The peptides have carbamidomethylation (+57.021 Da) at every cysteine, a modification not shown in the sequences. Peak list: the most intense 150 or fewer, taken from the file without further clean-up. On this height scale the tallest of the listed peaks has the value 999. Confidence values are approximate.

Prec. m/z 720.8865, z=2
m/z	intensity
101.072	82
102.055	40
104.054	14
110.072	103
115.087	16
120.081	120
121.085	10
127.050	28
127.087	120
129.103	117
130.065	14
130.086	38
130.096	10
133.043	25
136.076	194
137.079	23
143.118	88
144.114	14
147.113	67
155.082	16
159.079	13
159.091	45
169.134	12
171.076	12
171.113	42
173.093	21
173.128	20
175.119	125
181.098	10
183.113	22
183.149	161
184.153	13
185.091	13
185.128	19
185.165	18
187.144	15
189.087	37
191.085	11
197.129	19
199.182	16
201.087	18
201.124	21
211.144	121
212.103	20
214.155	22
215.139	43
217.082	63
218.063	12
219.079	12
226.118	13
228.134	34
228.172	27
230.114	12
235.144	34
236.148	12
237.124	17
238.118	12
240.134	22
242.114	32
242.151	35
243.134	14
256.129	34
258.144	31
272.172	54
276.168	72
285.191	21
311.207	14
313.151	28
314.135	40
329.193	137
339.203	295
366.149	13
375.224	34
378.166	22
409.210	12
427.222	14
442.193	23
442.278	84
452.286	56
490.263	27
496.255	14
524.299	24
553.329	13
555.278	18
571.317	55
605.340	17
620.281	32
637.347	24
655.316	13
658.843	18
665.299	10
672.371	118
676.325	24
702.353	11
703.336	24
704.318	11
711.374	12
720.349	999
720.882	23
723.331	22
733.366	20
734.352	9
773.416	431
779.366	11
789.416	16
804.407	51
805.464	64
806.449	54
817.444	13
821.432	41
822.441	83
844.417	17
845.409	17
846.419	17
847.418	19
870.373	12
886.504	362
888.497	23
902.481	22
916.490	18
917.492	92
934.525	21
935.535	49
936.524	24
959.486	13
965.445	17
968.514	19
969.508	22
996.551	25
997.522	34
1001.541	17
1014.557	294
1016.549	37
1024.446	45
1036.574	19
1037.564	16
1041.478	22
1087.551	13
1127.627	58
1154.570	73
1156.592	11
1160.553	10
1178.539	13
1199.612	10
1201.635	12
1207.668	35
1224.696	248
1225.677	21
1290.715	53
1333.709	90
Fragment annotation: 175.12: y(1), 329.19: y(3), 442.28: y(4), 571.32: y(5), 672.37: y(6), 773.42: y(7), 886.50: y(8), 1014.56: y(9), 1224.70: y(11), 217.08: b(2), 314.14: b(3), 427.22: b(4), 555.28: b(5), 996.55: y(9)-H2O, 1207.67: y(11)-NH3, 409.21: b(4)-H2O, 189.09: a(2), 339.20: internal PLQ, 452.29: internal PLQI, 101.07: Q immonium, 102.06: E immonium
ID: SEPLQITTELPGR
Conf.: 99%
Formula: C62H105N17O22
Intensity explained: 34%
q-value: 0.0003
Stretches of unproven order: S1-E2, P11-G12

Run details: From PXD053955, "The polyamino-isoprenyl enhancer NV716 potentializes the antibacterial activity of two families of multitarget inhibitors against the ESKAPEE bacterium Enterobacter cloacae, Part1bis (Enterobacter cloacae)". Biological source: Enterobacter cloacae. Recorded for this sample: strain: ATCC 23355; material: cell lysate; extract: streptavidin enrichment of click-labelled proteins. Proteolysis: trypsin. Acquisition instrument: Q Exactive Plus. Peaks come from MaxQuant's processed lists, in which most multiply charged fragments are given as 1+.